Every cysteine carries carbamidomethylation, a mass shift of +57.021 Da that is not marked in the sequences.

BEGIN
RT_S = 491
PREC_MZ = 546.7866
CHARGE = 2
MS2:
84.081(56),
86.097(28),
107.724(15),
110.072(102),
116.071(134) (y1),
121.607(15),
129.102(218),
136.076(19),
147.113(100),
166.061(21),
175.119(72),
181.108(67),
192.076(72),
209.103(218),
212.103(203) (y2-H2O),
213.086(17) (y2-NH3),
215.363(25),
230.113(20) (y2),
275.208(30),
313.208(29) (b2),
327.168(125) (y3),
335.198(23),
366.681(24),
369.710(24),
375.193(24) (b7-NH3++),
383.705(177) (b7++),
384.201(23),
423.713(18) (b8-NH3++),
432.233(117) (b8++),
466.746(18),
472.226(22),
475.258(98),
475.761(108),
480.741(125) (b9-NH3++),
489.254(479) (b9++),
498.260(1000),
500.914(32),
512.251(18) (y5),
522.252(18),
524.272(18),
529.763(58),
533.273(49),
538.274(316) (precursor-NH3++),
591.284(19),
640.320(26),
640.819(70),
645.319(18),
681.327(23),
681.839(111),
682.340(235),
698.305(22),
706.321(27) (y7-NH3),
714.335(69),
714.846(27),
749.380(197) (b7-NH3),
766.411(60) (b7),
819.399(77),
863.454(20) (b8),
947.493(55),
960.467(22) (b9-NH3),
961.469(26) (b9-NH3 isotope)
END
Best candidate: RRGPNANPNP
Confidence: confident
Elemental formula: C44H73N19O14 | Monoisotopic mass: 1091.5584 Da | Precursor error: +0.2 ppm | Cleavages seen: 5 of 9 | From protein: 40S ribosomal protein S30 (100115833, A0A7M7HCB4) | Position in protein: 120-129 | Neutral mass: 1091.559 Da

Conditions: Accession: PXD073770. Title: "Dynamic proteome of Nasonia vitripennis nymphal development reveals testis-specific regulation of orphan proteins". This one is from Nasonia vitripennis. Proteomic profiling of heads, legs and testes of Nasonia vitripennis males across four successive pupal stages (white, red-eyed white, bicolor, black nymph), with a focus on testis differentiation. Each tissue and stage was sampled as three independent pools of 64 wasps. The protease here was trypsin. Source instrument: Q Exactive HF.